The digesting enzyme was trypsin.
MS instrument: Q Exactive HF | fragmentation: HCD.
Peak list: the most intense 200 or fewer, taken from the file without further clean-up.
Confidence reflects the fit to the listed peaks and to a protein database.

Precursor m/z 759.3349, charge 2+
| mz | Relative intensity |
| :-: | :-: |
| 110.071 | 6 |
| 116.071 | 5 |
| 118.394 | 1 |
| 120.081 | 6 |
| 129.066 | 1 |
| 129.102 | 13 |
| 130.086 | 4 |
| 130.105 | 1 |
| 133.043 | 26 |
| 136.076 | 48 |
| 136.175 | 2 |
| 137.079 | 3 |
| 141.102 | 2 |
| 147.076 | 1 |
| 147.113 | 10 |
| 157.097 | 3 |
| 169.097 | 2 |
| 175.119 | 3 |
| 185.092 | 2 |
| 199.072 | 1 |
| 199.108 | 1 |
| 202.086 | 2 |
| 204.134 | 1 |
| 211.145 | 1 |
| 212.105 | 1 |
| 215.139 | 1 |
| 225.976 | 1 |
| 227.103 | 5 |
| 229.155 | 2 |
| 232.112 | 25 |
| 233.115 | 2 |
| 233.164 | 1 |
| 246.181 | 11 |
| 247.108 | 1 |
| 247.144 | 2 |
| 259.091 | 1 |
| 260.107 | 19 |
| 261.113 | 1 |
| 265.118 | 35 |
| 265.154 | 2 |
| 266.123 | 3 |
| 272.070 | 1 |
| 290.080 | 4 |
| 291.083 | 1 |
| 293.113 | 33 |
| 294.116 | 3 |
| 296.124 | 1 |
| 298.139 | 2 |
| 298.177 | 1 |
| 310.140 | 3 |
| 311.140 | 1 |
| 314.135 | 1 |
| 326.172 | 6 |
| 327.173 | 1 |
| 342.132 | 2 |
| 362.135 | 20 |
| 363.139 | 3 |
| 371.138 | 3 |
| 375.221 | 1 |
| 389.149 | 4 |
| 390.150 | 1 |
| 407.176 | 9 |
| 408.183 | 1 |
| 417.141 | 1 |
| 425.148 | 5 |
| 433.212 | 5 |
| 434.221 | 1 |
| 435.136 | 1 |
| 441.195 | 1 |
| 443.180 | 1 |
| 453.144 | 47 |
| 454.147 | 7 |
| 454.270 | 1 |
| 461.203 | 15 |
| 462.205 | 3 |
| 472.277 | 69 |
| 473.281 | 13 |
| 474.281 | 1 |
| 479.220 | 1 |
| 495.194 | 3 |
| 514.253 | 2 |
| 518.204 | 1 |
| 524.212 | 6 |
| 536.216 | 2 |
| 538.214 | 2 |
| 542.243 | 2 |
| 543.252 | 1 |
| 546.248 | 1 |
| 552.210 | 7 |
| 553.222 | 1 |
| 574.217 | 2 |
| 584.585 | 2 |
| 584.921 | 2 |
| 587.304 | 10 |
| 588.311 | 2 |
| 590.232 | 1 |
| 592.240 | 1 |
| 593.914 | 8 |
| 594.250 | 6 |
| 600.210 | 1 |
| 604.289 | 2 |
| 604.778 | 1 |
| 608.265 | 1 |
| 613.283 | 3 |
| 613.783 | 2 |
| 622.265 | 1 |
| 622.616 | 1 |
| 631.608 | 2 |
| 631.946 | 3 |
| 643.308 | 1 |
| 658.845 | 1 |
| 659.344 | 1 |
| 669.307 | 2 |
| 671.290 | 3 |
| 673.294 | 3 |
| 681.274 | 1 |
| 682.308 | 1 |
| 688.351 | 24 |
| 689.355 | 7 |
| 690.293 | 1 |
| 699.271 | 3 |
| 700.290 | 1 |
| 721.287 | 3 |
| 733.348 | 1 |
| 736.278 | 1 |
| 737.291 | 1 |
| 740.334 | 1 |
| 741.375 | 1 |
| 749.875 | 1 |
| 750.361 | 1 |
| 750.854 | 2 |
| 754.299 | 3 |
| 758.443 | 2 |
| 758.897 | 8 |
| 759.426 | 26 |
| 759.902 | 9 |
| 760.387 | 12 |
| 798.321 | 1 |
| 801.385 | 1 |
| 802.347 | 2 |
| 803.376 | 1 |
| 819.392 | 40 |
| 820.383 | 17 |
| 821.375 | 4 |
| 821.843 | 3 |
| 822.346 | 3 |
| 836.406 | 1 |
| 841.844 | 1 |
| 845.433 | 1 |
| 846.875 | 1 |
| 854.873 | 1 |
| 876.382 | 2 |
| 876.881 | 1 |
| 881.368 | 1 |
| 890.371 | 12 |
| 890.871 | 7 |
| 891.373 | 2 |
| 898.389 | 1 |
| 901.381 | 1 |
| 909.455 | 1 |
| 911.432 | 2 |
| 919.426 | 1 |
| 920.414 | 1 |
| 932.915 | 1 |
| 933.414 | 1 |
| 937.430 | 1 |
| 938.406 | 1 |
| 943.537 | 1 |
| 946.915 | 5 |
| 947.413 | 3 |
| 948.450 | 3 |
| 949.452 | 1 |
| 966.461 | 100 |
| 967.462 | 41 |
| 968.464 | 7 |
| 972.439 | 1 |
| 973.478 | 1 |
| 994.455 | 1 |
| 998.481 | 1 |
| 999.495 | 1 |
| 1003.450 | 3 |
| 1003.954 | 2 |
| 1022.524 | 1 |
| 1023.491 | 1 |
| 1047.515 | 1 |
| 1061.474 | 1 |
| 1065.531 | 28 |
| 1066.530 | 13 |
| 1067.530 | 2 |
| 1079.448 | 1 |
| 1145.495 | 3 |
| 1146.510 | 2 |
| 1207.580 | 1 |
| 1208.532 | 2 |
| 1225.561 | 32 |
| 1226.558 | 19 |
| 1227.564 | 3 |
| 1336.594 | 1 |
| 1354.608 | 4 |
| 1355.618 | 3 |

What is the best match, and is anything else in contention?
YEC[Carbamidomethyl]VFMTDPEVK
Certainty: almost certain
Not ruled out: -

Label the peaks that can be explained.
147.113 y(1)
246.181 y(2)
375.221 y(3)
472.277 y(4)
587.304 y(5)
688.351 y(6)
819.392 y(7)
966.461 y(8)
1065.531 y(9)
1225.561 y(10)
613.283 y(10)++
1354.608 y(11)
293.113 b(2)
453.144 b(3)
552.210 b(4)
129.102 y(1)-H2O
130.086 y(1)-NH3
229.155 y(2)-NH3
454.270 y(4)-H2O
801.385 y(7)-H2O
948.450 y(8)-H2O
1047.515 y(9)-H2O
1208.532 y(10)-NH3
1336.594 y(11)-H2O
435.136 b(3)-H2O
681.274 b(5)-H2O
265.118 a(2)
425.148 a(3)
199.108 int(PE-CO)
227.103 int(PE)
232.112 int(C[Carbamidomethyl]V-CO)
247.144 int(VF)
260.107 int(C[Carbamidomethyl]V)
272.070 int(EC[Carbamidomethyl]-H2O)
290.080 int(EC[Carbamidomethyl])
296.124 int(TDP-H2O)
314.135 int(TDP)
326.172 int(PEV)
342.132 int(DPE)
371.138 int(EC[Carbamidomethyl]V-H2O)
389.149 int(EC[Carbamidomethyl]V)
407.176 int(C[Carbamidomethyl]VF)
441.195 int(DPEV)
443.180 int(TDPE)
495.194 int(FMTD)
536.216 int(EC[Carbamidomethyl]VF)
538.214 int(C[Carbamidomethyl]VFM)
120.081 imm(F)
133.043 imm(C(cam))
136.076 imm(Y)
130.105 y(1)-H2O M+1
137.079 imm(Y) M+1
233.115 int(C[Carbamidomethyl]V-CO) M+1
261.113 int(C[Carbamidomethyl]V) M+1
266.123 a(2) M+1
291.083 int(EC[Carbamidomethyl]) M+1
294.116 b(2) M+1
327.173 int(PEV) M+1
390.150 int(EC[Carbamidomethyl]V) M+1
408.183 int(C[Carbamidomethyl]VF) M+1
454.147 b(3) M+1
473.281 y(4) M+1
474.281 y(4) M+2
588.311 y(5) M+1
613.783 y(10)++ M+1
689.355 y(6) M+1
949.452 y(8)-H2O M+1
967.462 y(8) M+1
968.464 y(8) M+2
1066.530 y(9) M+1
1067.530 y(9) M+2
1226.558 y(10) M+1
1227.564 y(10) M+2
1355.618 y(11) M+1

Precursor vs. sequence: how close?
We calculate m/z 759.3362, so the error is -1.7 ppm.